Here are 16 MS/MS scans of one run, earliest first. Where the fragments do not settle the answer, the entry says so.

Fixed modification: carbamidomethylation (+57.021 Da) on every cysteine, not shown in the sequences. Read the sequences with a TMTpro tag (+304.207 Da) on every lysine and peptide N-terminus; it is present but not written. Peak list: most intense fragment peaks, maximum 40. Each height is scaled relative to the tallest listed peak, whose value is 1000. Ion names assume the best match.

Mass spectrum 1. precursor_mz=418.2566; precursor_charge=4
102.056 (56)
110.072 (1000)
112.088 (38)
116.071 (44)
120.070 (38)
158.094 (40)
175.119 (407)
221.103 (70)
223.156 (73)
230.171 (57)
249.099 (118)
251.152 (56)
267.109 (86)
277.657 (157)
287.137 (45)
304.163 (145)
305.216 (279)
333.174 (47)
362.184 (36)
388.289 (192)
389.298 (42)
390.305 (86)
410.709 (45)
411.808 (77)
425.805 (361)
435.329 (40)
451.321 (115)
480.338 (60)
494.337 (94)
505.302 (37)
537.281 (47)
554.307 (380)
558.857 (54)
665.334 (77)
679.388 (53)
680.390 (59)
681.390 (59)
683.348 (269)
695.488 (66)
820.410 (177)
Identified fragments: 175.119 -> y1, 304.163 -> y2, 554.307 -> y4, 277.657 -> y4²⁺, 683.348 -> y5, 820.410 -> y6, 410.709 -> y6²⁺, 425.805 -> b2²⁺, 494.337 -> b3²⁺, 558.857 -> b4²⁺, 158.094 -> y1-NH3, 287.137 -> y2-NH3, 537.281 -> y4-NH3, 665.334 -> y5-H2O, 333.174 -> y5-H2O²⁺, 390.305 -> a1, 223.156 -> internal HI-CO, 249.099 -> internal HE-H2O, 251.152 -> internal HI, 267.109 -> internal HE, 102.056 -> imm(E), 110.072 -> imm(H), 112.088 -> imm(R-NH3), 305.216 -> tag ion
Candidate peptides:
#1 LKHEHIER (confidence 99%)

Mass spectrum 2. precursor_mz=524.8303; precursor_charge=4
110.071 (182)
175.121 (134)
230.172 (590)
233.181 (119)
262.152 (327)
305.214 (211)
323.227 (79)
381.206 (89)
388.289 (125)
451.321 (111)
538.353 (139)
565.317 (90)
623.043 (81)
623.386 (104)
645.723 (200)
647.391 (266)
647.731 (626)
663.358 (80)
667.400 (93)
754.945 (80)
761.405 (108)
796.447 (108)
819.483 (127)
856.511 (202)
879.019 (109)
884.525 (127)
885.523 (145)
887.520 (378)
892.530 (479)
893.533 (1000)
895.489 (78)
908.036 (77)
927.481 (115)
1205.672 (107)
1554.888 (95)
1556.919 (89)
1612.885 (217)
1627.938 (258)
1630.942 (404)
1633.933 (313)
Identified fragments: 451.321 -> y1, 538.353 -> y2, 667.400 -> y3, 796.447 -> y4, 927.481 -> y5, 305.214 -> tag ion
Candidate peptides:
#1 KKMEESK (confidence 90%)

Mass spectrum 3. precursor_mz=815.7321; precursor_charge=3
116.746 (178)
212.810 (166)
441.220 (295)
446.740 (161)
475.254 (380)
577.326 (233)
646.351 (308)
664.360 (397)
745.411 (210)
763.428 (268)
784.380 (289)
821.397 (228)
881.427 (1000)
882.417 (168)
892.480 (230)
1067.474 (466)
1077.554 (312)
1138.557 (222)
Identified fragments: 784.380 -> y8, 881.427 -> y9, 441.220 -> y9²⁺, 1067.474 -> y11, 577.326 -> b3, 664.360 -> b4, 763.428 -> b5, 892.480 -> b6, 1077.554 -> b9, 882.417 -> y19-H2O²⁺, 646.351 -> b4-H2O, 745.411 -> b5-H2O
Candidate peptides:
#1 GSQSVEGAGVMAGEPPSHSSGGR (confidence 90%)

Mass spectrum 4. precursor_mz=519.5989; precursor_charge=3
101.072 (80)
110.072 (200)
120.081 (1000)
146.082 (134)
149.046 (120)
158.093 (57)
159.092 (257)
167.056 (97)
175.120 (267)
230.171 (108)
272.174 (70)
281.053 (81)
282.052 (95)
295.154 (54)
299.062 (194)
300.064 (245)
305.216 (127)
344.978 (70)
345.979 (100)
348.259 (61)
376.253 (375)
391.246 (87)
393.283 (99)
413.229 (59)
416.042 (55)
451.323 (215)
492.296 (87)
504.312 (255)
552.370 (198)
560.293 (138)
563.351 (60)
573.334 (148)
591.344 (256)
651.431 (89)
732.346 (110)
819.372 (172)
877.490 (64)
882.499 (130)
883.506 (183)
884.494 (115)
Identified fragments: 175.120 -> y1, 413.229 -> y3, 560.293 -> y4, 732.346 -> y6, 819.372 -> y7, 376.253 -> b1, 504.312 -> b2, 591.344 -> b3, 158.093 -> y1-NH3, 295.154 -> y2-NH3, 573.334 -> b3-H2O, 348.259 -> a1, 563.351 -> a3, 101.072 -> imm(Q), 110.072 -> imm(H), 120.081 -> imm(F), 305.216 -> tag ion
Candidate peptides:
#1 AQSFSGDFTHR (confidence 99%)

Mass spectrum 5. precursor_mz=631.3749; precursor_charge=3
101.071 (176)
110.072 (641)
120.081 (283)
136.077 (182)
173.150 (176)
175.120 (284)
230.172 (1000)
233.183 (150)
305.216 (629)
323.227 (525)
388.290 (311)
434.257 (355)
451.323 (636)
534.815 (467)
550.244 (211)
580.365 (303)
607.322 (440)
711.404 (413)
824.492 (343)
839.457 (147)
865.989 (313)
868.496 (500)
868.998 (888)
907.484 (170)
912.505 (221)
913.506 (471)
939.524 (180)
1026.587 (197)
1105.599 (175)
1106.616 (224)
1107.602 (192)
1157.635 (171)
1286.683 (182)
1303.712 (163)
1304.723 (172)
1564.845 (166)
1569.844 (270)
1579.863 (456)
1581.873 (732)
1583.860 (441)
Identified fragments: 451.323 -> y1, 580.365 -> y2, 711.404 -> y3, 824.492 -> y4, 939.524 -> y5, 434.257 -> b1, 534.815 -> b4²⁺, 305.216 -> tag ion
Candidate peptides:
#1 ESKDIMEK (confidence 99%)

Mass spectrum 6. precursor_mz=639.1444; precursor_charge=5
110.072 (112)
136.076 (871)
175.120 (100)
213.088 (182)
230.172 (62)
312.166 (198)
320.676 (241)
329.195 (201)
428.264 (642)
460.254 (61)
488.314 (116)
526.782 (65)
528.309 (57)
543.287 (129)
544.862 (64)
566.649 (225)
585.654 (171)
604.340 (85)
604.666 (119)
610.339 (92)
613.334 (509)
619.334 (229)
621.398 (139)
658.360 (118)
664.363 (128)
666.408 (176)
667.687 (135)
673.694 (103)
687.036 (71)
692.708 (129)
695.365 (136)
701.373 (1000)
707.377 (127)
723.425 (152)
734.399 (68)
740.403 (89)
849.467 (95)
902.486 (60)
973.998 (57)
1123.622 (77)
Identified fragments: 175.120 -> y1, 329.195 -> y3, 428.264 -> y4, 543.287 -> y5, 320.676 -> y6²⁺, 902.486 -> y8, 488.314 -> b3²⁺, 544.862 -> b4²⁺, 666.408 -> b6²⁺, 723.425 -> b7²⁺, 528.309 -> b8³⁺, 849.467 -> b9²⁺, 566.649 -> b9³⁺, 585.654 -> b10³⁺, 619.334 -> b11³⁺, 673.694 -> b12³⁺, 707.377 -> b13³⁺, 740.403 -> b14³⁺, 312.166 -> y3-NH3, 213.088 -> internal PD, 110.072 -> imm(H), 136.076 -> imm(Y)
Candidate peptides:
#1 KTHIQDNHDGTYTVAYVPDVPGR (confidence 99%)

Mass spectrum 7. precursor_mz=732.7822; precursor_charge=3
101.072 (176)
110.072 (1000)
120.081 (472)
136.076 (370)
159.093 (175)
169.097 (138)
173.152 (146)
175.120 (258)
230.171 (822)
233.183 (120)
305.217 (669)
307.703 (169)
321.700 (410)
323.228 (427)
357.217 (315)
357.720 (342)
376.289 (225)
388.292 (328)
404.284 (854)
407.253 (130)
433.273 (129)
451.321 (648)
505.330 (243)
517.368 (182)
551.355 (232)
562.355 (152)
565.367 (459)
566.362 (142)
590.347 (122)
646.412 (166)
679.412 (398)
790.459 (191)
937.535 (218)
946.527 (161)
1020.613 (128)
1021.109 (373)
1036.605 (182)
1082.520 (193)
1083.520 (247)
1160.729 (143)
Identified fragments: 451.321 -> y1, 565.367 -> y3, 1160.729 -> y5, 404.284 -> b1, 517.368 -> b2, 646.412 -> b3, 790.459 -> b5, 937.535 -> b6, 1036.605 -> b7, 376.289 -> a1, 120.081 -> imm(F), 136.076 -> imm(Y), 305.217 -> tag ion
Candidate peptides:
#1 VIEGSFVYKGGK (confidence 99%)

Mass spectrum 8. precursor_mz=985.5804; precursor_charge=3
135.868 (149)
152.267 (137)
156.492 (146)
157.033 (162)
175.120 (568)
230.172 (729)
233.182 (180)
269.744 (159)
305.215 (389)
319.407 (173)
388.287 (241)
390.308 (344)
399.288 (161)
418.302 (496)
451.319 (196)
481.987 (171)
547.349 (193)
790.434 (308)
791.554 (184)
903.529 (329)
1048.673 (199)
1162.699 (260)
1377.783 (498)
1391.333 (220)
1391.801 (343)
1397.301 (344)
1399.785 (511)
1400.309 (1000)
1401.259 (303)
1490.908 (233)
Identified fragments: 175.120 -> y1, 791.554 -> y4, 1162.699 -> y7, 1377.783 -> y9, 418.302 -> b1, 547.349 -> b2, 790.434 -> b4, 903.529 -> b5, 390.308 -> a1, 305.215 -> tag ion
Candidate peptides:
#1 IENELKEINTNQEALKR (confidence 90%)

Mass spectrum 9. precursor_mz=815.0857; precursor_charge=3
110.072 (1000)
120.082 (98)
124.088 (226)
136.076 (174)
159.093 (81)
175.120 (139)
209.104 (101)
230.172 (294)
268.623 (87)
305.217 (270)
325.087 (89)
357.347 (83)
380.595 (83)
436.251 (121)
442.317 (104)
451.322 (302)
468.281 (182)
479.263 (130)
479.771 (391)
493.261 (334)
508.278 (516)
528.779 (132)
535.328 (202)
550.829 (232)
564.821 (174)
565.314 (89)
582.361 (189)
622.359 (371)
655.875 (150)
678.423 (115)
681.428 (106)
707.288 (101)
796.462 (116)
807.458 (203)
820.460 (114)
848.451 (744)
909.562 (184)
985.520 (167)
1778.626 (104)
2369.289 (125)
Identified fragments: 451.322 -> y1, 582.361 -> y2, 681.428 -> y3, 796.462 -> y4, 436.251 -> b1, 535.328 -> b2, 622.359 -> b3, 848.451 -> b5, 985.520 -> b6, 493.261 -> b6²⁺, 528.779 -> b7²⁺, 820.460 -> a5, 209.104 -> internal HA, 110.072 -> imm(H), 136.076 -> imm(Y), 305.217 -> tag ion
Candidate peptides:
#1 MVSPEHAPAEMYDVMK (confidence 99%)

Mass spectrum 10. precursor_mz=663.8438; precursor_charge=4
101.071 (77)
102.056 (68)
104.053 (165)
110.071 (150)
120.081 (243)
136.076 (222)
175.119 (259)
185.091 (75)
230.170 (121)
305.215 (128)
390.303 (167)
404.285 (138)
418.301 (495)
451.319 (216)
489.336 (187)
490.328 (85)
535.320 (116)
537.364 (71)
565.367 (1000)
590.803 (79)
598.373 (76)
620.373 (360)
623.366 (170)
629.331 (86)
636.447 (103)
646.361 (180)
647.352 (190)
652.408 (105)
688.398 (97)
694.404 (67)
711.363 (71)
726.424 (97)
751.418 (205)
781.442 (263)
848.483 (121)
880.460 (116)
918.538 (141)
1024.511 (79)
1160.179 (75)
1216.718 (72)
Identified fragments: 451.319 -> y1, 623.366 -> y3, 848.483 -> y5, 489.336 -> b2, 620.373 -> b3, 751.418 -> b4, 880.460 -> b5, 1024.511 -> b7, 101.071 -> imm(Q), 102.056 -> imm(E), 104.053 -> imm(M), 136.076 -> imm(Y), 305.215 -> tag ion
Candidate peptides:
#1 ALMMESGTTMVGYQPQGDK (confidence 90%)

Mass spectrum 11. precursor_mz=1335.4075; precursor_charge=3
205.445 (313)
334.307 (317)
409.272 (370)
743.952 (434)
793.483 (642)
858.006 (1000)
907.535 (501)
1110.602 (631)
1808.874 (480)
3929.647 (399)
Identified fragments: 1110.602 -> y7, 743.952 -> b9²⁺, 793.483 -> b10²⁺, 858.006 -> b11²⁺, 907.535 -> b12²⁺
Candidate peptides:
#1 KGPAPELQGVEVALAPEELELDPMAMTQK (confidence 60%)

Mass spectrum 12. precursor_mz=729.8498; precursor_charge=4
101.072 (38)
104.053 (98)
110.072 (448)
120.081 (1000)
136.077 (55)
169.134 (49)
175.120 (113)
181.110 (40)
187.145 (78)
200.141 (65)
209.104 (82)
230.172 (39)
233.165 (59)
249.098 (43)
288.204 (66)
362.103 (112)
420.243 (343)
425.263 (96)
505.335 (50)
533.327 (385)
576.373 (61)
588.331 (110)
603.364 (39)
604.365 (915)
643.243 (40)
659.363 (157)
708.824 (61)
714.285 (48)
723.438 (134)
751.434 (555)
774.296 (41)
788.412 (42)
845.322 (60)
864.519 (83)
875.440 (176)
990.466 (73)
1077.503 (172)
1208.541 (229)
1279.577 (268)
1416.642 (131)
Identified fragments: 175.120 -> y1, 288.204 -> y2, 425.263 -> y3, 588.331 -> y4, 659.363 -> y5, 788.412 -> y6, 875.440 -> y7, 990.466 -> y8, 1077.503 -> y9, 1208.541 -> y10, 1279.577 -> y11, 1416.642 -> y12, 708.824 -> y12²⁺, 420.243 -> b1, 533.327 -> b2, 604.365 -> b3, 751.434 -> b4, 864.519 -> b5, 505.335 -> a2, 576.373 -> a3, 723.438 -> a4, 181.110 -> internal HA-CO, 209.104 -> internal HA, 362.103 -> internal MDD, 101.072 -> imm(Q), 104.053 -> imm(M), 110.072 -> imm(H), 120.081 -> imm(F), 136.077 -> imm(Y)
Candidate peptides:
#1 DIAFIMDDFQHAMSDSEAYHLR (confidence 99%)

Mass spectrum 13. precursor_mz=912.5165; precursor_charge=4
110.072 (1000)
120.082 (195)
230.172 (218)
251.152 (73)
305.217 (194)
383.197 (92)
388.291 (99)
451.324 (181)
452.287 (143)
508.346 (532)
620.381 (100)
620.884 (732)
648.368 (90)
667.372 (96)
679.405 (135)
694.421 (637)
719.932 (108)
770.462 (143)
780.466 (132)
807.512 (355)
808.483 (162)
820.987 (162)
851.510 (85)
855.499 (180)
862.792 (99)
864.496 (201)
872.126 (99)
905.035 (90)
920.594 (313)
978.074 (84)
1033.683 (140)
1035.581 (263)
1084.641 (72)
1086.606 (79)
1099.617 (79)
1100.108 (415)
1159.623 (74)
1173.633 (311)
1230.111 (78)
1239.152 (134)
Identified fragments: 451.324 -> y1, 508.346 -> y2, 694.421 -> y3, 807.512 -> y4, 920.594 -> y5, 1033.683 -> y6, 452.287 -> b1, 679.405 -> b3, 620.884 -> b5²⁺, 719.932 -> b7²⁺, 770.462 -> b8²⁺, 820.987 -> b9²⁺, 864.496 -> b10²⁺, 978.074 -> b12²⁺, 1035.581 -> b13²⁺, 1100.108 -> b14²⁺, 1173.633 -> b15²⁺, 1239.152 -> b16²⁺, 872.126 -> b17³⁺, 855.499 -> b10-H2O²⁺, 905.035 -> b11-H2O²⁺, 251.152 -> internal HL, 110.072 -> imm(H), 120.082 -> imm(F), 305.217 -> tag ion
Candidate peptides:
#1 FVQEKPTTTSVQDEFMHLLLWGK (confidence 99%)

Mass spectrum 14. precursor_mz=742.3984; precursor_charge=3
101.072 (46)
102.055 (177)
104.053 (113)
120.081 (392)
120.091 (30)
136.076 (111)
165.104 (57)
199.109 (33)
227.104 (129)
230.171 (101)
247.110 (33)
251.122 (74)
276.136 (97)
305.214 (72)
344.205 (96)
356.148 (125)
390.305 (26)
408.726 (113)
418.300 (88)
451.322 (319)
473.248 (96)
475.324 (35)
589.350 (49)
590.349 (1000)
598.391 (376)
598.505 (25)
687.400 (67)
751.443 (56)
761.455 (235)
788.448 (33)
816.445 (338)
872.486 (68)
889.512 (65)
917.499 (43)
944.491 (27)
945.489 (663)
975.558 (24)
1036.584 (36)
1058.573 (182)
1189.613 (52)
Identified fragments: 451.322 -> y1, 598.391 -> y2, 761.455 -> y3, 889.512 -> y4, 1036.584 -> y5, 418.300 -> b1, 475.324 -> b2, 590.349 -> b3, 687.400 -> b4, 816.445 -> b5, 945.489 -> b6, 1058.573 -> b7, 1189.613 -> b8, 872.486 -> y4-NH3, 390.305 -> a1, 788.448 -> a5, 917.499 -> a6, 199.109 -> internal PE-CO, 227.104 -> internal PE, 276.136 -> internal FQ, 356.148 -> internal PEE, 101.072 -> imm(Q), 102.055 -> imm(E), 104.053 -> imm(M), 120.081 -> imm(F), 136.076 -> imm(Y), 305.214 -> tag ion
Candidate peptides:
#1 LGDPEELMFQYFK (confidence 99%)

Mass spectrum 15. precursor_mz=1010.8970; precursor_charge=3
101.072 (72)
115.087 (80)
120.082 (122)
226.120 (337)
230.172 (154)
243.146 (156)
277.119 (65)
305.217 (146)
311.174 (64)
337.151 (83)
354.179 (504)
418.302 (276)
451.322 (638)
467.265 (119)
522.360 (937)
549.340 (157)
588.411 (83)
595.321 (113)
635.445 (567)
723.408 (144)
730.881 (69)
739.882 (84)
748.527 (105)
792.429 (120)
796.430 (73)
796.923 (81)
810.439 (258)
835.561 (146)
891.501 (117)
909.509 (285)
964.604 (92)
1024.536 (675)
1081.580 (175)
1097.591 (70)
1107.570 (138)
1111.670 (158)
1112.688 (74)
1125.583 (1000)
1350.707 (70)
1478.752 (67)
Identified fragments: 451.322 -> y1, 522.360 -> y2, 635.445 -> y3, 748.527 -> y4, 835.561 -> y5, 964.604 -> y6, 1111.670 -> y7, 418.302 -> b1, 549.340 -> b2, 723.408 -> b4, 810.439 -> b5, 909.509 -> b6, 1024.536 -> b7, 1125.583 -> b8, 1350.707 -> b10, 1478.752 -> b11, 792.429 -> b5-H2O, 891.501 -> b6-H2O, 1107.570 -> b8-H2O, 1097.591 -> a8, 226.120 -> internal PQ, 277.119 -> internal FE, 354.179 -> internal PQQ, 467.265 -> internal PQQL, 595.321 -> internal PQQLQ, 101.072 -> imm(Q), 120.082 -> imm(F), 305.217 -> tag ion
Candidate peptides:
#1 LMSSSVDTPQQLQSIFESLIAK (confidence 99%)

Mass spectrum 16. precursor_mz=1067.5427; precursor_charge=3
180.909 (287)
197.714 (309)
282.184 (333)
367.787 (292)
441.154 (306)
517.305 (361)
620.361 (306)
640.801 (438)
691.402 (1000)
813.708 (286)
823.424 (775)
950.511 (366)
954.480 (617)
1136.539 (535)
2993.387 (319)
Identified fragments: 1136.539 -> y11, 620.361 -> b3, 691.402 -> b4
Candidate peptides:
#1 VTDAPCSNMLGMLSGLIADTQISASSTR (confidence 60%)

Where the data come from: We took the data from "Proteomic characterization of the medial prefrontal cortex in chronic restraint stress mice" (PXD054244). The sample is from Mus musculus. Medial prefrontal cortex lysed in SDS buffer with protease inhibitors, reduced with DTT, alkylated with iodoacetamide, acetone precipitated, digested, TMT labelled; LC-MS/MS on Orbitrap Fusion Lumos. Conditions of this sample: material: medial prefrontal cortex. Digestion was done with trypsin. Measured on Orbitrap Fusion Lumos.